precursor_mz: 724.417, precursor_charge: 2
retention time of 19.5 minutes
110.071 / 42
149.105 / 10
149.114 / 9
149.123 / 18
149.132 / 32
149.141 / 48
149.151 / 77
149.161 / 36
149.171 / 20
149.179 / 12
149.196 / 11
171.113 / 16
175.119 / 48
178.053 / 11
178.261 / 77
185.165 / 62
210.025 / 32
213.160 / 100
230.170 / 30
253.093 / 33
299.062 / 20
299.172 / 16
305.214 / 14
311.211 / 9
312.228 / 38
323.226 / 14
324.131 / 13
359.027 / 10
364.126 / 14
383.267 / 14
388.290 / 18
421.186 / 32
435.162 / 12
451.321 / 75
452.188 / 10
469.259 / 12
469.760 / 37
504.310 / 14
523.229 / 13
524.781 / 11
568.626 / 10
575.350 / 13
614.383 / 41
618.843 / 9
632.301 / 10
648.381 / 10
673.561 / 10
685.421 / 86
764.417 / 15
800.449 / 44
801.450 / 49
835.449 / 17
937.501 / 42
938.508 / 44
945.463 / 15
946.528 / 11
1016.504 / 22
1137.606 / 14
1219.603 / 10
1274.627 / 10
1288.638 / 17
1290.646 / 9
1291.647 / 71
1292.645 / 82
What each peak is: y1 451.321; y2 614.383; y3 685.421; y4 800.449; y5 937.501; y5(2+) 469.259; b2 213.160; b3 312.228; b4 383.267; b6 648.381; a2 185.165; VAQ internal 299.172; HDA internal 324.131; AQHD internal 452.188; imm(H) 110.071; cleaved tag 305.214; y5 M+1 938.508
Best hit: VLVAQHDAYK[TMTpro]
ID confidence: confident, 99%
Modified residues: a TMTpro tag on K10; Chemical formula: C60[13C]7H107N15[15N]2O18; Matched intensity: 37%; Bonds covered: 8 of 9; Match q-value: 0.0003; Order not shown by the fragments: V1-L2

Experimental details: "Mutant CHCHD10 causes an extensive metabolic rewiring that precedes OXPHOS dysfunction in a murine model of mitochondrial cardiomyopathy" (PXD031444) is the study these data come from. The sample material stems from Mus musculus. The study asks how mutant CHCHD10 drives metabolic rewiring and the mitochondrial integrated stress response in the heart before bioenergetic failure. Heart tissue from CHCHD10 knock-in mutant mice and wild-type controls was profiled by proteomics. Enzymatic digestion was performed using trypsin. The measurements used Orbitrap Fusion Lumos as the mass spectrometer and HCD for fragmentation.